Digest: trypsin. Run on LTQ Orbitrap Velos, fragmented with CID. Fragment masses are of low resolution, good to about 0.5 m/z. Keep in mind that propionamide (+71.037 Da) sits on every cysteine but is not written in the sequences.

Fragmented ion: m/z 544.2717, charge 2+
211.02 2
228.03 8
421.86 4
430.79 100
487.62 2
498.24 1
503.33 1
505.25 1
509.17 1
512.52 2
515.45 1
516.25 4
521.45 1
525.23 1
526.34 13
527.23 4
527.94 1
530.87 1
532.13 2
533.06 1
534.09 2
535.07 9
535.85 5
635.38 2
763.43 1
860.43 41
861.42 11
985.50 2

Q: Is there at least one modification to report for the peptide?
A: No, there is none to report.

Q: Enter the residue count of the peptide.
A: Length: 10 residues.

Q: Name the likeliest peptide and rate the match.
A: LNPQTDNTGK (prob. 99%)

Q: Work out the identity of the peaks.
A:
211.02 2 b2-NH3
228.03 8 b2
421.86 4 y8-H2O(2+)
430.79 100 y8(2+)
487.62 2 none
498.24 1 none
503.33 1 none
505.25 1 none
509.17 1 none
512.52 2 none
515.45 1 none
516.25 4 y5-H2O
521.45 1 none
525.23 1 none
526.34 13 a5
527.23 4 none
527.94 1 none
530.87 1 none
532.13 2 none
533.06 1 none
534.09 2 none
535.07 9 precursor-H2O(2+)
535.85 5 none
635.38 2 y6
763.43 1 none
860.43 41 y8
861.42 11 y8 M+1
985.50 2 none

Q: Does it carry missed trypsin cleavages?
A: Zero missed sites.